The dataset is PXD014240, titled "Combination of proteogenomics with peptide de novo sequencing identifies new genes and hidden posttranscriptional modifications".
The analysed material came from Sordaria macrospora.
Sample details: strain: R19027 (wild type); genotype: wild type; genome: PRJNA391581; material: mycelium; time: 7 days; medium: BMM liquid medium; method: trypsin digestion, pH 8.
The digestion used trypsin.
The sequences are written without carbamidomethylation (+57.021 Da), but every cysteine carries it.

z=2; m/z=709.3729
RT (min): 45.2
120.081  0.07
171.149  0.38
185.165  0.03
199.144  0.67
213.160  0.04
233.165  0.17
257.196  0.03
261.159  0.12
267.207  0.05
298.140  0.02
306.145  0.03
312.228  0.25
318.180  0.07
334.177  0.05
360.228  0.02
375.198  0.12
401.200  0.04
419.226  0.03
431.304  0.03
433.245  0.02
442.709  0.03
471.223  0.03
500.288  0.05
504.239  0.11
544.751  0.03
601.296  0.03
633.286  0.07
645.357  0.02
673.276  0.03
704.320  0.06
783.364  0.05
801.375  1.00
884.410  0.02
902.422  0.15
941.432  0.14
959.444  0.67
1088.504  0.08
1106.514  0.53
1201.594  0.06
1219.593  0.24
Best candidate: VVLFGTPAEEGGGGK (0.99)
Molecular formula: C63H100N16O21 | Calculated monoisotopic mass: 1416.7249 Da | Intensity explained: 91% | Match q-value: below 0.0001 | Protein match: Peptidase M20 domain-containing protein 2 (SMACR_07765, A0A8S8ZP68) | Location: 161-175 | Organism: Sordaria macrospora | Observed mass: 1416.731 Da
Peak identities: y9 = 801.375; b2 = 199.144; y11 = 959.444; y12 = 1106.514; a2 = 171.149; b3 = 312.228; y13 = 1219.593; y10 = 902.422; y11-H2O = 941.432; y5 = 375.198; y3 = 261.159; y6 = 504.239; y12-H2O = 1088.504; y7 = 633.286; imm. F = 120.081; y4 = 318.180; y13-H2O = 1201.594; y8 = 704.320; y9-H2O = 783.364; int VL = 213.160; y12-H2O^2 = 544.751; y13-H2O^2 = 601.296; int LFGT = 419.226; y11-H2O^2 = 471.223; int VL-CO = 185.165; y10-H2O^2 = 442.709; int FGT = 306.145; y10-H2O = 884.410; int VLF = 360.228; int PAE = 298.140